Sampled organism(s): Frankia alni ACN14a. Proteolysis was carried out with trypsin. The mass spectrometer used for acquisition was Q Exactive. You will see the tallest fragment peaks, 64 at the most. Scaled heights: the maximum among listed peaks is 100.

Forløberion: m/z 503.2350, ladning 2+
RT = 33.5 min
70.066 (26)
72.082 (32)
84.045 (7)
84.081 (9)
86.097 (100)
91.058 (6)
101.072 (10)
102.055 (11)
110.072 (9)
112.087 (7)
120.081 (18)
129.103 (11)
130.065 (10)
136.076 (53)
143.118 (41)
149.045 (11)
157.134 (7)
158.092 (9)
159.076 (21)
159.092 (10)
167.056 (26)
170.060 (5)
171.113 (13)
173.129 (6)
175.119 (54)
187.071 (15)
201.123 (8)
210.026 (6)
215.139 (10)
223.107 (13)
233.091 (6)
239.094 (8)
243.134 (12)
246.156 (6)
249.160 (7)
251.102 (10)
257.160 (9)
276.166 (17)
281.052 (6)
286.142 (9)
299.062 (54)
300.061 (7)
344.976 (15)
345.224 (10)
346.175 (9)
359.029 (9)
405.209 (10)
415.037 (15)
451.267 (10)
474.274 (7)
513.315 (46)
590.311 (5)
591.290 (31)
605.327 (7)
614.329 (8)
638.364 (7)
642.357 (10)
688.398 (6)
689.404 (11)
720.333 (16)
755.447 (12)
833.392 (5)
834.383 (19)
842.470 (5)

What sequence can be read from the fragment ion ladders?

Precursor m/z 503.2350 at 2+ works out to 1004.455 Da neutral mass.

y ladder (C-terminus first), start = water + proton (19.018):
y1 175.119: +156.101 = R
y2 276.166: +101.047 = T
y3 405.209: +129.043 = E
y4 591.290: +186.081 = W
y5 720.333: +129.043 = E
Remaining mass between the last y ion and MH+: 285.13 = a gap that could be E + R, or V + W

Putting the steps together: [gap 285.13]EWETR. This is not a full sequence.

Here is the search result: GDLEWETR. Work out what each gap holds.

285.13 Da is GDL, whose residues add up to 285.132.
Its calculated mass is 1004.456 Da, and the precursor gives 1004.455.

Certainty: 0.99
Assigned peaks: 175.119 [y1+], 276.166 [y2+], 405.209 [y3+], 591.290 [y4+], 720.333 [y5+], 286.142 [b3+], 158.092 [y1-NH3+], 84.045 [imm. E-H2O], 86.097 [imm. L/I], 102.055 [imm. E], 112.087 [imm. R-NH3], 159.092 [imm. W]
Looks chimeric with: YSLEPVAAR (2+), giving 246.156 [y2+], 251.102 [b2+], 513.315 [y5+], 642.357 [y6+], 755.447 [y7+], 842.470 [y8+]